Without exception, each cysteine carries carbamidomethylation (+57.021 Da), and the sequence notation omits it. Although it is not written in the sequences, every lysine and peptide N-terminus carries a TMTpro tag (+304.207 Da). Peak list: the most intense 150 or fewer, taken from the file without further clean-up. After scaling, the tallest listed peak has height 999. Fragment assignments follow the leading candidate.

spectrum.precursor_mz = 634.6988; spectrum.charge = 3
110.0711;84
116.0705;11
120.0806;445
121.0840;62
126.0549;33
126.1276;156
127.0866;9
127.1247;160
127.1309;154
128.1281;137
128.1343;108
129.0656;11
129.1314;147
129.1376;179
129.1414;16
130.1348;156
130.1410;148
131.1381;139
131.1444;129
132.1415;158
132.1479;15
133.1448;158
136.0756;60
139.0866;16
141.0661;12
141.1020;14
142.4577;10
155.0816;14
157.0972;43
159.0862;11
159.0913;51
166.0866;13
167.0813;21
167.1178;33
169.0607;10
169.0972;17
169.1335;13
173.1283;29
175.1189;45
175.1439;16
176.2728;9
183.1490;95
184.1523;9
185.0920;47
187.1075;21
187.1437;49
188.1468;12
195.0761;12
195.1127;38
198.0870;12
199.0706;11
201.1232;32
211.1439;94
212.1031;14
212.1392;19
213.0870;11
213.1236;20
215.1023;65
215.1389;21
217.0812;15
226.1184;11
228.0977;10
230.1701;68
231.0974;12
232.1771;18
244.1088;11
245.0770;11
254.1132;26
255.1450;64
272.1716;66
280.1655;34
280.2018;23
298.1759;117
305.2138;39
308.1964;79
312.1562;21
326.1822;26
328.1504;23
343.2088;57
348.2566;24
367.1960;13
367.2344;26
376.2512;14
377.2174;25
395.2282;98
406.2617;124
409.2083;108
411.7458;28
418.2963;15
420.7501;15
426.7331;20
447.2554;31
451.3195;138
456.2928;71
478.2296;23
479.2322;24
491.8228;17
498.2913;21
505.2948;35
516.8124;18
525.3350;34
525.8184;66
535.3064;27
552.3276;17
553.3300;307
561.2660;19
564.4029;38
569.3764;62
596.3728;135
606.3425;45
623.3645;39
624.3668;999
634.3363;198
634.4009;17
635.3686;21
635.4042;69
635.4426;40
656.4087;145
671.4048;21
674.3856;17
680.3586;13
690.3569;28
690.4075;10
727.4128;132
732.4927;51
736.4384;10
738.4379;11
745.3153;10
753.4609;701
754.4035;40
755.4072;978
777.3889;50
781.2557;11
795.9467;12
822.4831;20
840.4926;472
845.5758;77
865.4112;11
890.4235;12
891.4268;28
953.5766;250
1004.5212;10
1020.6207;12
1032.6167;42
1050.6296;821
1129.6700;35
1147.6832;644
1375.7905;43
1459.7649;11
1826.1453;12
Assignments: 120.0806 [F immonium], 121.0840 [F immonium 13C], 126.1276 [reporter], 127.1247 [reporter], 127.1309 [reporter], 128.1281 [reporter], 128.1343 [reporter], 129.1314 [reporter], 129.1376 [reporter], 129.1414 [reporter], 130.1348 [reporter], 130.1410 [reporter], 131.1381 [reporter], 131.1444 [reporter], 132.1415 [reporter], 132.1479 [reporter], 133.1448 [reporter], 141.1020 [internal-AP-28], 157.0972 [internal-SP-28], 167.0813 [internal-SP-18], 167.1178 [internal-PP-28], 169.0972 [internal-AP], 173.1283 [internal-LS-28], 175.1189 [y1], 183.1490 [internal-PL-28], 184.1523 [internal-PL-28 13C], 185.0920 [internal-SP], 195.1127 [internal-PP], 201.1232 [internal-LS], 211.1439 [internal-PL], 255.1450 [y2-17], 272.1716 [y2], 280.1655 [internal-PLS-18], 298.1759 [internal-PLS], 305.2138 [whole tag], 308.1964 [internal-PPL], 326.1822 [y3-17], 343.2088 [y3], 395.2282 [internal-PPLS], 406.2617 [b1], 411.7458 [y8-18^2+], 420.7501 [y8^2+], 456.2928 [y4], 516.8124 [y10-18^2+], 525.3350 [a2], 525.8184 [y10^2+], 553.3300 [b2], 569.3764 [y5], 596.3728 [a3], 624.3668 [b3], 656.4087 [y6], 727.4128 [a4], 736.4384 [y7-17], 753.4609 [y7], 755.4072 [b4], 822.4831 [y8-18], 840.4926 [y8], 953.5766 [y9], 1032.6167 [y10-18], 1050.6296 [y10], 1129.6700 [y11-18], 1147.6832 [y11]
Sequence: TFAMPPLSPSLIAPR (confidence 0.99)
Monoisotopic mass: 1901.0769 Da | Intensity explained: 80% | Bond coverage: 14 of 14 | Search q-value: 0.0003 | Protein's organism: Rattus norvegicus | Measured neutral mass: 1901.075 Da

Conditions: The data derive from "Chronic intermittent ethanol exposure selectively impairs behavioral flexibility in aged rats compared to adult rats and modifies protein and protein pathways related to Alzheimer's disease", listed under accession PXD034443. Taxon: Rattus norvegicus. Sample conditions: material: hippocampus; time: young adult (8 weeks old at start); extract: phosphopeptide enrichment; tmt mix: ethanol gavage and water gavage rats; fraction: 3. Digestion: trypsin. Acquired on Q Exactive HF.